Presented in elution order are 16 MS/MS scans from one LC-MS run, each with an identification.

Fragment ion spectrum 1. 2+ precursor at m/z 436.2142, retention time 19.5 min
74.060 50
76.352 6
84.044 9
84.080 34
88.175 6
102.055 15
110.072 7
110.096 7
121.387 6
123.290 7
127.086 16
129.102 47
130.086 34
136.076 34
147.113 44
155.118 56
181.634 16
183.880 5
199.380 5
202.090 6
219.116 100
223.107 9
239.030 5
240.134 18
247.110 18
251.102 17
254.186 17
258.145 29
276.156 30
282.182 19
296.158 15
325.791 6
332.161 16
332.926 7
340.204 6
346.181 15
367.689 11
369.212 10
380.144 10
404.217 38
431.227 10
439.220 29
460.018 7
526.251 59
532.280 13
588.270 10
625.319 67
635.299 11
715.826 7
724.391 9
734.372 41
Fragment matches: [(147.113, "y1+"), (276.156, "y2+"), (439.220, "y3+"), (526.251, "y4+"), (625.319, "y5+"), (724.391, "y6+"), (247.110, "b2+"), (346.181, "b3+"), (129.102, "y1-H2O+"), (130.086, "y1-NH3+"), (258.145, "y2-H2O+"), (282.182, "b3-CH4SO+"), (369.212, "b4-CH4SO+"), (532.280, "b5-CH4SO+"), (219.116, "a2+"), (404.217, "parent-CH4SO++"), (223.107, "internal-SY-CO"), (251.102, "internal-SY"), (380.144, "internal-SYE"), (84.044, "immonium E-H2O"), (84.080, "immonium K-NH3"), (102.055, "immonium E"), (136.076, "immonium Y")]
Best hit: M[+15.9949]VVSYEK
Posterior probability: 99%
Other possibilities: none
Molecular formula: C38H62N8O13S
Bond coverage: 6 of 6
Protein's organism: Arabidopsis thaliana
Neutral mass: 870.414 Da

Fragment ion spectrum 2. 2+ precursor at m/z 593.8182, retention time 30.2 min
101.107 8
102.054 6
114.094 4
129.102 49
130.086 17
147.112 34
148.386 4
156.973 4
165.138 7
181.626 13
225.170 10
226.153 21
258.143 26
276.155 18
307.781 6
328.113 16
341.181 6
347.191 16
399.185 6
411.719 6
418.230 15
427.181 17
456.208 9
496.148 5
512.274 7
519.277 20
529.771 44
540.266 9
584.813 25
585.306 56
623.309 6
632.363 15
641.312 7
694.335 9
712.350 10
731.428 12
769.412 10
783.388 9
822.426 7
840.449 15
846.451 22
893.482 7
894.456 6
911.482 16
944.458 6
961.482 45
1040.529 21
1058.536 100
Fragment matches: [(147.112, "y1+"), (276.155, "y2+"), (347.191, "y3+"), (418.230, "y4+"), (519.277, "y5+"), (632.363, "y6+"), (731.428, "y7+"), (846.451, "y8+"), (961.482, "y9+"), (1058.536, "y10+"), (529.771, "y10++"), (226.153, "b2+"), (341.181, "b3+"), (456.208, "b4+"), (769.412, "b7+"), (840.449, "b8+"), (911.482, "b9+"), (1040.529, "b10+"), (129.102, "y1-H2O+"), (130.086, "y1-NH3+"), (258.143, "y2-H2O+"), (944.458, "y9-NH3+"), (822.426, "b8-H2O+"), (411.719, "b8-H2O++"), (894.456, "b9-NH3+"), (101.107, "a1+"), (584.813, "parent-H2O++"), (585.306, "parent-NH3++"), (328.113, "internal-PDD"), (427.181, "internal-PDDV"), (540.266, "internal-PDDVL"), (641.312, "internal-PDDVLT"), (102.054, "immonium E")]
Best hit: KPDDVLTAAEK
Posterior probability: 99%
Other possibilities: none
Molecular formula: C51H87N13O19
Bond coverage: 10 of 10
Neutral mass: 1185.622 Da

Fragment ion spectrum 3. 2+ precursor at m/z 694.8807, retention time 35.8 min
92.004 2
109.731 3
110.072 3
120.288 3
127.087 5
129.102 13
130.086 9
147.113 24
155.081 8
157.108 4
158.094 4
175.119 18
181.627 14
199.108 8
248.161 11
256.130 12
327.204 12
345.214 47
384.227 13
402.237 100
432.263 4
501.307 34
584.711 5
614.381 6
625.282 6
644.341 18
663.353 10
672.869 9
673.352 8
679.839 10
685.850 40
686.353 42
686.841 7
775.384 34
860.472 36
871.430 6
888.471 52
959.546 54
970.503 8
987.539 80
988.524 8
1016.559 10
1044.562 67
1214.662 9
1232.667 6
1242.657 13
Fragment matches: [(147.113, "y1+"), (248.161, "y2+"), (345.214, "y3+"), (402.237, "y4+"), (501.307, "y5+"), (614.381, "y6+"), (1232.667, "y12+"), (644.341, "b6+"), (775.384, "b7+"), (888.471, "b8+"), (987.539, "b9+"), (1044.562, "b10+"), (1242.657, "b12+"), (129.102, "y1-H2O+"), (130.086, "y1-NH3+"), (327.204, "y3-H2O+"), (384.227, "y4-H2O+"), (1214.662, "y12-H2O+"), (871.430, "b8-NH3+"), (970.503, "b9-NH3+"), (860.472, "a8+"), (959.546, "a9+"), (1016.559, "a10+"), (127.087, "internal-GP-CO"), (155.081, "internal-GP"), (199.108, "internal-PT"), (256.130, "internal-GPT")]
Best hit: RVTTGEMIVGPTK
Posterior probability: 99%
Other possibilities: none
Molecular formula: C59H105N17O19S
Bond coverage: 8 of 12
Neutral mass: 1387.747 Da

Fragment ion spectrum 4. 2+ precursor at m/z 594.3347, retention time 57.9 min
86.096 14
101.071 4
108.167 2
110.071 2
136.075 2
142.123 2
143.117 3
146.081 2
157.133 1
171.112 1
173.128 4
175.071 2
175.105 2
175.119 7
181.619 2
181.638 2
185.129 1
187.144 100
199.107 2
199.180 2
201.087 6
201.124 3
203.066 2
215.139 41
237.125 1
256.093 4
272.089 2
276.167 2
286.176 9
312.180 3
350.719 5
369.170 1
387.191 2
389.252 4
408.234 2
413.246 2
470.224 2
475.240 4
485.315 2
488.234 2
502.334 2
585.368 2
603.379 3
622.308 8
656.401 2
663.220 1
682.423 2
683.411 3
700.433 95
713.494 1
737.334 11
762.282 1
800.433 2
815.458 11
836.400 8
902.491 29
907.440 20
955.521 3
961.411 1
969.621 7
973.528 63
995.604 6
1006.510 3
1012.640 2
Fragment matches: [(175.119, "y1+"), (276.167, "y2+"), (389.252, "y3+"), (502.334, "y4+"), (603.379, "y5+"), (700.433, "y6+"), (350.719, "y6++"), (815.458, "y7+"), (408.234, "y7++"), (902.491, "y8+"), (973.528, "y9+"), (215.139, "b2+"), (286.176, "b3+"), (488.234, "b5+"), (585.368, "y5-H2O+"), (682.423, "y6-H2O+"), (683.411, "y6-NH3+"), (955.521, "y9-H2O+"), (470.224, "b5-H2O+"), (187.144, "a2+"), (157.133, "internal-LA-CO"), (171.112, "internal-PT-CO"), (175.071, "internal-SD-CO"), (185.129, "internal-LA"), (199.107, "internal-PT"), (203.066, "internal-SD"), (86.096, "immonium L/I")]
Best hit: TLASDPTILTR
Posterior probability: 99%
Other possibilities: none
Molecular formula: C51H90N14O18
Bond coverage: 9 of 10
Protein's organism: Arabidopsis thaliana
Neutral mass: 1186.655 Da

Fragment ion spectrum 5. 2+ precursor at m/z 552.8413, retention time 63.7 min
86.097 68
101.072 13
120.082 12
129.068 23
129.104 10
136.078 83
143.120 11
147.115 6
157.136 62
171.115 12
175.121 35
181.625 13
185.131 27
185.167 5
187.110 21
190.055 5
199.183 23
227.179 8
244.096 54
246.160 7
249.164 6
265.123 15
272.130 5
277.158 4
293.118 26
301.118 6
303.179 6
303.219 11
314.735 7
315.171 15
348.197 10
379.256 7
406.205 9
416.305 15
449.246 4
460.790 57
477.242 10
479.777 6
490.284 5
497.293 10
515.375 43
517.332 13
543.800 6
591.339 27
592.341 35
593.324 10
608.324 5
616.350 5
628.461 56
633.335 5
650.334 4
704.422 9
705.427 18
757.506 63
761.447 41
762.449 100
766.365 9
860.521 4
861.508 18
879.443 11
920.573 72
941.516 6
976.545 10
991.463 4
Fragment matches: [(175.121, "y1+"), (303.219, "y2+"), (416.305, "y3+"), (515.375, "y4+"), (628.461, "y5+"), (314.735, "y5++"), (757.506, "y6+"), (379.256, "y6++"), (920.573, "y7+"), (460.790, "y7++"), (517.332, "y8++"), (185.131, "b2+"), (348.197, "b3+"), (477.242, "b4+"), (157.136, "a2+"), (449.246, "a4+"), (249.164, "internal-LY-CO"), (265.123, "internal-YE-CO"), (277.158, "internal-LY"), (293.118, "internal-YE"), (406.205, "internal-LYE"), (86.097, "immonium L/I"), (136.078, "immonium Y")]
Best hit: ALYEIVLKR
Posterior probability: 99%
Other possibilities: none
Molecular formula: C52H89N13O13
Bond coverage: 8 of 8
Neutral mass: 1103.668 Da

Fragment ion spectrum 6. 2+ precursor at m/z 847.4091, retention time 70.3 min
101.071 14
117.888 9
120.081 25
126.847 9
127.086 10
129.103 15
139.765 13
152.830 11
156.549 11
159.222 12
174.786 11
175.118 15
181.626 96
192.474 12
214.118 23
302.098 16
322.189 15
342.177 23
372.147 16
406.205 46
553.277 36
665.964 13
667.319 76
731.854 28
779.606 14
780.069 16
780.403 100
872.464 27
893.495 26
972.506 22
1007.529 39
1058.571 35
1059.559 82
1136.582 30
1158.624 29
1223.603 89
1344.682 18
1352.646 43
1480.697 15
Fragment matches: [(175.118, "y1+"), (406.205, "y4+"), (553.277, "y5+"), (667.319, "y6+"), (780.403, "y7+"), (893.495, "y8+"), (1007.529, "y9+"), (1136.582, "y10+"), (1223.603, "y11+"), (1352.646, "y12+"), (1480.697, "y13+"), (214.118, "b2+"), (342.177, "b3+"), (731.854, "y13-H2O++"), (101.071, "immonium Q"), (120.081, "immonium F")]
Best hit: VNQESENLLNFGSSR
Posterior probability: 99%
Other possibilities: none
Molecular formula: C70H112N22O27
Bond coverage: 11 of 14
Neutral mass: 1692.804 Da

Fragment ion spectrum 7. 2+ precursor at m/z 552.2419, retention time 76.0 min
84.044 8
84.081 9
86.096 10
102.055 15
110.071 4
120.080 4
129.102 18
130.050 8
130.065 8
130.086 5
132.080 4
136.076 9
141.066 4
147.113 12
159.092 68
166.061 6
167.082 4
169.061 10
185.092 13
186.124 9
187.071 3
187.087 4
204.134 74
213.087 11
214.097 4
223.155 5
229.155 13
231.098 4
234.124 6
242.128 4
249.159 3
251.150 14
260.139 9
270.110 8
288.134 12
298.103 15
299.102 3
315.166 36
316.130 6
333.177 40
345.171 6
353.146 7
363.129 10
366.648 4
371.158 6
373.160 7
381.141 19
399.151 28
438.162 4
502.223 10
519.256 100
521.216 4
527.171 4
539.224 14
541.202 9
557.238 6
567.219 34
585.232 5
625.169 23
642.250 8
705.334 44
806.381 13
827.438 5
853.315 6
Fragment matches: [(147.113, "y1+"), (204.134, "y2+"), (333.177, "y3+"), (519.256, "y4+"), (705.334, "y5+"), (806.381, "y6+"), (169.061, "b2+"), (298.103, "b3+"), (399.151, "b4+"), (585.232, "b5+"), (129.102, "y1-H2O+"), (130.086, "y1-NH3+"), (186.124, "y2-H2O+"), (315.166, "y3-H2O+"), (381.141, "b4-H2O+"), (567.219, "b5-H2O+"), (84.044, "a1+"), (141.066, "a2+"), (270.110, "a3+"), (371.158, "a4+"), (557.238, "a5+"), (187.071, "internal-GE"), (213.087, "internal-ET-H2O"), (231.098, "internal-ET"), (260.139, "internal-TW-CO"), (288.134, "internal-TW"), (316.130, "internal-WE"), (84.081, "immonium K-NH3"), (102.055, "immonium E"), (159.092, "immonium W")]
Best hit: [-17.0265]-QGETWWEGK
Posterior probability: 99%
Other possibilities: none
Molecular formula: C51H66N12O16
Bond coverage: 7 of 8
Neutral mass: 1102.469 Da

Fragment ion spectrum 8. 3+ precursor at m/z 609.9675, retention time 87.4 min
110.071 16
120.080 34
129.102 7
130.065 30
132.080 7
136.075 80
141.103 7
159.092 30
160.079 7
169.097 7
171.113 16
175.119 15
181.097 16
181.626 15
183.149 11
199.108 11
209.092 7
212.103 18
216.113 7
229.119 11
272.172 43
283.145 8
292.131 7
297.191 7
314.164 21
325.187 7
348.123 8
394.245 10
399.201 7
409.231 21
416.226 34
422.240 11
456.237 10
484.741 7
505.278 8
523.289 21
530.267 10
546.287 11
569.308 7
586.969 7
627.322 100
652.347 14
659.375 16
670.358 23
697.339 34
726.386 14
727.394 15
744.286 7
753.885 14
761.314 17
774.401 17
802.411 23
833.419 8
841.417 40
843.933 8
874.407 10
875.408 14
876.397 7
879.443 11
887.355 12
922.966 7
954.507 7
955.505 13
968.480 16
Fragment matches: [(175.119, "y1+"), (416.226, "y4+"), (530.267, "y5+"), (627.322, "y6+"), (314.164, "y6++"), (726.386, "y7+"), (841.417, "y8+"), (954.507, "y9+"), (348.123, "b3+"), (761.314, "b7+"), (399.201, "y4-NH3+"), (744.286, "b7-NH3+")]
Best hit: MTDLEGNIIDVPNPSGR
Posterior probability: 99%
Other possibilities: none
Molecular formula: C76H126N22O28S
Bond coverage: 9 of 16
Neutral mass: 1826.881 Da

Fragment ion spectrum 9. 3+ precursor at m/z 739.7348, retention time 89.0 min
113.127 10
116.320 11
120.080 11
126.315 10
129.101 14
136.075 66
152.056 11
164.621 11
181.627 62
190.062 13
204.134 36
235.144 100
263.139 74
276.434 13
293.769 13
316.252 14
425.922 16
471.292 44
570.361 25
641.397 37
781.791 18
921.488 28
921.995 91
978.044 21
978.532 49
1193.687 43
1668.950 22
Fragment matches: [(204.134, "y2+"), (471.292, "y5+"), (570.361, "y6+"), (641.397, "y7+"), (1193.687, "y12+"), (921.488, "y18++"), (263.139, "b2+"), (129.101, "y1-H2O+"), (235.144, "a2+"), (120.080, "immonium F"), (136.075, "immonium Y")]
Best hit: VYIGSFNDKPINEVAVGPIGK
Posterior probability: 90%
Other possibilities: none
Molecular formula: C102H161N25O30
Bond coverage: 7 of 20
Neutral mass: 2216.183 Da

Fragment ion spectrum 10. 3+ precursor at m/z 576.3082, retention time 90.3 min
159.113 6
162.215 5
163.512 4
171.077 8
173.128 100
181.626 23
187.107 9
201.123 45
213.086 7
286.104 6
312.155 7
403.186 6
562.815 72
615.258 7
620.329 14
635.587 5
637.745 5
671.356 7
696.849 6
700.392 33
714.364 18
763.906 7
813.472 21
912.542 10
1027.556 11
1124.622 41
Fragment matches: [(700.392, "y5+"), (813.472, "y6+"), (912.542, "y7+"), (1027.556, "y8+"), (1124.622, "y9+"), (562.815, "y9++"), (620.329, "y10++"), (714.364, "y12++"), (763.906, "y13++"), (201.123, "b2+"), (173.128, "a2+"), (159.113, "internal-VS-CO"), (187.107, "internal-VS"), (213.086, "internal-DP"), (312.155, "internal-PDV"), (403.186, "internal-VSTD")]
Best hit: TVVSTDPDVIHQIFR
Posterior probability: 99%
Other possibilities: none
Molecular formula: C77H123N21O24
Bond coverage: 8 of 14
Neutral mass: 1725.903 Da

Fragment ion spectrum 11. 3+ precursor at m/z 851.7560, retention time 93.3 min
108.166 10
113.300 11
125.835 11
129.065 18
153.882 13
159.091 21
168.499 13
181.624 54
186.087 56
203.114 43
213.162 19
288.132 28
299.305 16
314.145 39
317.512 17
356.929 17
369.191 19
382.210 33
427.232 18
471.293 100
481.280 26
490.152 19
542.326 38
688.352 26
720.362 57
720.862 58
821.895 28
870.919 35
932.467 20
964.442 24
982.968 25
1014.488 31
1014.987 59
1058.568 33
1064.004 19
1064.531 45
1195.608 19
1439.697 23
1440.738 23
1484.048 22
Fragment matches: [(471.293, "y5+"), (542.326, "y6+"), (1058.568, "y11+"), (1195.608, "y12+"), (1439.697, "y14+"), (720.362, "y14++"), (870.919, "y17++"), (1014.488, "y19++"), (1064.004, "y20++"), (129.065, "b2+"), (186.087, "b3+"), (314.145, "b4+"), (427.232, "b5+"), (288.132, "internal-TW"), (159.091, "immonium W"), (720.862, "y14++ iso1"), (1014.987, "y19++ iso1")]
Best hit: GAGQIVTWVSDPM[+15.9949]HGNTIMAPGGLK
Posterior probability: 90%
Other possibilities: none
Molecular formula: C111H177N31O34S2
Bond coverage: 11 of 24
Neutral mass: 2552.246 Da

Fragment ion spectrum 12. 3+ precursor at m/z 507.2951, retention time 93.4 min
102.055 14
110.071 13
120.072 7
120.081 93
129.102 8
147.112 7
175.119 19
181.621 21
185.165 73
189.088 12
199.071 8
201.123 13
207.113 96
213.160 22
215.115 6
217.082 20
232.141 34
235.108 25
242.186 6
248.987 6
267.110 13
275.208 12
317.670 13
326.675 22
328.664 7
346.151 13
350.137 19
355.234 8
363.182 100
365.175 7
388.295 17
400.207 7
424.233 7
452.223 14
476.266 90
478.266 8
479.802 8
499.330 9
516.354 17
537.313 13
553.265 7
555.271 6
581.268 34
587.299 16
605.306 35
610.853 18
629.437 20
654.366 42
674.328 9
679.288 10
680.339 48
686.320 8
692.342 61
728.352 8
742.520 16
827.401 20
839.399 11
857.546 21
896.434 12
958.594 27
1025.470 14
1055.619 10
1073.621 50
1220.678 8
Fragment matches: [(147.112, "y1+"), (275.208, "y2+"), (388.295, "y3+"), (516.354, "y4+"), (629.437, "y5+"), (742.520, "y6+"), (857.546, "y7+"), (958.594, "y8+"), (479.802, "y8++"), (1073.621, "y9+"), (537.313, "y9++"), (1220.678, "y10+"), (610.853, "y10++"), (654.366, "y11++"), (213.160, "b2+"), (129.102, "y1-H2O+"), (499.330, "y4-NH3+"), (1055.619, "y9-H2O+"), (185.165, "a2+"), (350.137, "internal-SFD"), (355.234, "internal-LLQ"), (120.081, "immonium F")]
Best hit: VLSFDTDLLQLKK
Posterior probability: 99%
Other possibilities: none
Molecular formula: C70H118N16O21
Bond coverage: 11 of 12
Neutral mass: 1518.863 Da
Probably mixed in: GGSLHEVFSELMGR, 3+, precursor 506.92. Ions: y1+ 175.119, y2+ 232.141, y3+ 363.182, b5+ 452.223, y4+ 476.266, b6+ 581.268, y5+ 605.306, b7+ 680.339, y6+ 692.342, b8+ 827.401

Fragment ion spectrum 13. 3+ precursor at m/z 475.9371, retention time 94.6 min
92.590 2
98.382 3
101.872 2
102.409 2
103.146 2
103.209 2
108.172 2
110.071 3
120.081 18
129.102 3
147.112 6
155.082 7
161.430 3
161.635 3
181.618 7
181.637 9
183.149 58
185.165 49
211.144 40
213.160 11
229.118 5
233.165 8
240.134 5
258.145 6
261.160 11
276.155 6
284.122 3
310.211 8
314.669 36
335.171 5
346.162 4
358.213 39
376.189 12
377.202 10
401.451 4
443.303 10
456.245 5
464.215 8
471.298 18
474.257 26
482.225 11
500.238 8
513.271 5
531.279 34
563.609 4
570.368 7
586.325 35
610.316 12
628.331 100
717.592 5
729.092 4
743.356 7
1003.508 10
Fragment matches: [(147.112, "y1+"), (276.155, "y2+"), (377.202, "y3+"), (474.257, "y4+"), (531.279, "y5+"), (628.331, "y6+"), (314.669, "y6++"), (743.356, "y7+"), (1003.508, "y9+"), (213.160, "b2+"), (310.211, "b3+"), (570.368, "b5+"), (129.102, "y1-H2O+"), (258.145, "y2-H2O+"), (456.245, "y4-H2O+"), (229.118, "y4-NH3++"), (513.271, "y5-H2O+"), (610.316, "y6-H2O+"), (185.165, "a2+"), (155.082, "internal-PG"), (183.149, "internal-PI-CO"), (211.144, "internal-PI"), (233.165, "internal-IF-CO"), (261.160, "internal-IF"), (358.213, "internal-PIF"), (376.189, "internal-FLD"), (471.298, "internal-PIFL"), (482.225, "internal-PGPTE"), (586.325, "internal-PIFLD"), (120.081, "immonium F")]
Best hit: LVPIFLDPGPTEK
Posterior probability: 99%
Other possibilities: none
Molecular formula: C68H108N14O19
Bond coverage: 11 of 12
Neutral mass: 1424.789 Da

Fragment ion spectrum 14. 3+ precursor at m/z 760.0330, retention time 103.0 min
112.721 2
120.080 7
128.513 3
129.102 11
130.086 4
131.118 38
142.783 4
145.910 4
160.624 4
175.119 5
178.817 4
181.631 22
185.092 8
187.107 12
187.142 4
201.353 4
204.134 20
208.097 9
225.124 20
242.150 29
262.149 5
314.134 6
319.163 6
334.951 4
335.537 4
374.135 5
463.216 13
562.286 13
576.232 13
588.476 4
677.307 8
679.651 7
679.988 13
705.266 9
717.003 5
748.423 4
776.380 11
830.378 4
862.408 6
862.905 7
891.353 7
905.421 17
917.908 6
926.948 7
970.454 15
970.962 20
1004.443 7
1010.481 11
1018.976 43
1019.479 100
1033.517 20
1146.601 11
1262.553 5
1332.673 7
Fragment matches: [(204.134, "y2+"), (319.163, "y3+"), (463.216, "y5+"), (562.286, "y6+"), (677.307, "y7+"), (776.380, "y8+"), (905.421, "y9+"), (1033.517, "y10+"), (1146.601, "y11+"), (1332.673, "y12+"), (862.408, "y15++"), (926.948, "y16++"), (970.454, "y17++"), (1018.976, "y18++"), (679.651, "y18+++"), (242.150, "b2+"), (129.102, "y1-H2O+"), (130.086, "y1-NH3+"), (187.107, "y2-NH3+"), (1010.481, "y18-NH3++"), (225.124, "b2-NH3+"), (185.092, "internal-PS"), (314.134, "internal-PSE"), (576.232, "internal-PSEFD"), (120.080, "immonium F"), (679.988, "y18+++ iso1"), (862.905, "y15++ iso1"), (970.962, "y17++ iso1"), (1019.479, "y18++ iso1")]
Best hit: LQPSEFDEWIKEVDVGSDGK
Posterior probability: 99%
Other possibilities: none
Molecular formula: C101H152N24O36
Bond coverage: 14 of 19
Neutral mass: 2277.077 Da

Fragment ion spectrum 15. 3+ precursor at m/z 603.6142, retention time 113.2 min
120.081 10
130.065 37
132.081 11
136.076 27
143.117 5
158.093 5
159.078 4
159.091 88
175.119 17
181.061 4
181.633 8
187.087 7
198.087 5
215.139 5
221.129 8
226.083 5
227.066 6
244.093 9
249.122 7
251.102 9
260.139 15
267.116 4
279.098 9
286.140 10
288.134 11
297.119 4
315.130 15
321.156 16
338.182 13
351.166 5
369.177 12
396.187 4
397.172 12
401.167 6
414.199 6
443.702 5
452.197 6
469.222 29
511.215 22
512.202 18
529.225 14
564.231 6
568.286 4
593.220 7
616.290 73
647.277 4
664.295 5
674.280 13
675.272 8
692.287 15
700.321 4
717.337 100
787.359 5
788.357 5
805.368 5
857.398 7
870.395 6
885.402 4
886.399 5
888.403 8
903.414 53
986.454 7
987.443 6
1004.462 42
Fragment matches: [(175.119, "y1+"), (338.182, "y2+"), (469.222, "y3+"), (616.290, "y4+"), (717.337, "y5+"), (903.414, "y6+"), (1004.462, "y7+"), (244.093, "b2+"), (315.130, "b3+"), (414.199, "b4+"), (529.225, "b5+"), (692.287, "b6+"), (805.368, "b7+"), (158.093, "y1-NH3+"), (321.156, "y2-NH3+"), (452.197, "y3-NH3+"), (885.402, "y6-H2O+"), (886.399, "y6-NH3+"), (443.702, "y6-NH3++"), (986.454, "y7-H2O+"), (987.443, "y7-NH3+"), (226.083, "b2-H2O+"), (227.066, "b2-NH3+"), (297.119, "b3-H2O+"), (396.187, "b4-H2O+"), (397.172, "b4-NH3+"), (511.215, "b5-H2O+"), (512.202, "b5-NH3+"), (674.280, "b6-H2O+"), (787.359, "b7-H2O+"), (888.403, "b8-H2O+"), (664.295, "a6+"), (215.139, "internal-LT"), (221.129, "internal-TF-CO"), (249.122, "internal-TF"), (251.102, "internal-DY-CO"), (260.139, "internal-TW-CO"), (279.098, "internal-DY"), (286.140, "internal-DAV"), (288.134, "internal-TW"), (401.167, "internal-DAVD"), (120.081, "immonium F"), (136.076, "immonium Y"), (159.091, "immonium W")]
Best hit: QDAVDYLTWTFMYR
Posterior probability: 99%
Other possibilities: none
Molecular formula: C84H117N19O24S
Bond coverage: 12 of 13
Neutral mass: 1807.821 Da

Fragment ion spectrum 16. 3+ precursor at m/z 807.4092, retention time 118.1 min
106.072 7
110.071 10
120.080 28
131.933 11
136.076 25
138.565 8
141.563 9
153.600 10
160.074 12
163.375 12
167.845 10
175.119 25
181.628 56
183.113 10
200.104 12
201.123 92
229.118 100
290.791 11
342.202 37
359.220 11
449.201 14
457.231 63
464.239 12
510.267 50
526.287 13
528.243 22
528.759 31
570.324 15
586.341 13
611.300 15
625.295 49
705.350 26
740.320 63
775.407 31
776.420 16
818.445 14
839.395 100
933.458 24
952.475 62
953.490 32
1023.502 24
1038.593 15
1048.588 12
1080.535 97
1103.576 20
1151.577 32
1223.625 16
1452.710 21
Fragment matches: [(175.119, "y1+"), (510.267, "y4+"), (625.295, "y5+"), (740.320, "y6+"), (839.395, "y7+"), (952.475, "y8+"), (1023.502, "y9+"), (1080.535, "y10+"), (1151.577, "y11+"), (1452.710, "y14+"), (229.118, "b2+"), (342.202, "b3+"), (457.231, "b4+"), (201.123, "a2+"), (200.104, "internal-AAG"), (120.080, "immonium F")]
Best hit: DLLDISPTLTEAAGAIVDDSFTR
Posterior probability: 99%
Other possibilities: none
Molecular formula: C105H170N26O39
Bond coverage: 13 of 22
Protein's organism: Arabidopsis thaliana
Neutral mass: 2419.206 Da

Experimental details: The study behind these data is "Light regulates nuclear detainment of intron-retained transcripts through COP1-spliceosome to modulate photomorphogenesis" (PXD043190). Source species: Arabidopsis thaliana. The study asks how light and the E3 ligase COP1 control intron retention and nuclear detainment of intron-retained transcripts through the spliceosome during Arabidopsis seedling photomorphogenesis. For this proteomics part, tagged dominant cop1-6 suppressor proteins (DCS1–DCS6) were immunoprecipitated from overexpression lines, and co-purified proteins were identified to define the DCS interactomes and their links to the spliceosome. Cleaved with trypsin. The spectra come from Orbitrap Fusion, and fragmentation was by HCD.